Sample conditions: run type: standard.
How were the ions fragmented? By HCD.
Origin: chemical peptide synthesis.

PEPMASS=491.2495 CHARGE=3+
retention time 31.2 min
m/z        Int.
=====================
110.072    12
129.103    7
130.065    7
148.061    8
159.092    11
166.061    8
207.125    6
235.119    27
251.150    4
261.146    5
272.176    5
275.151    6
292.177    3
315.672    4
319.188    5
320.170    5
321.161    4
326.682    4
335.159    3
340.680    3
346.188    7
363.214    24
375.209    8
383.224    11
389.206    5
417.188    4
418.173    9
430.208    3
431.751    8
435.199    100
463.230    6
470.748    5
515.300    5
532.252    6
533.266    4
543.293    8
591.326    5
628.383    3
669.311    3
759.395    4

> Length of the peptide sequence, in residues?
11 residues long.

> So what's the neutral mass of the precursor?
1470.727 Da, where the mass equals 3 times (m/z − 1.00728).

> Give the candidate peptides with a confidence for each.
RYDPHLDKWIE
Est. probability: 0.99

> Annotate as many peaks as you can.
b3 435.199, int(PH) 235.119, imm(H) 110.072, imm(W) 159.092, b3-NH3 418.173, y1 148.061, int(LDKW) 543.293, int(DPHL) 463.230, b4 532.252, int(PH-CO) 207.125, y2 261.146, y7 2+ 470.748, b2 320.170, int(PHLDK) 591.326, int(HL) 251.150, b3-H2O 417.188, b5 2+ 335.159, a2 292.177, int(DKW) 430.208, b5 669.311

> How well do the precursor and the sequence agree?
The theoretical m/z is 491.2491, which gives an error of +0.8 ppm.

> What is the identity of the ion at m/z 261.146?
m/z 261.146 is due to y2, that is, the last 2 residues (IE), charge 1+.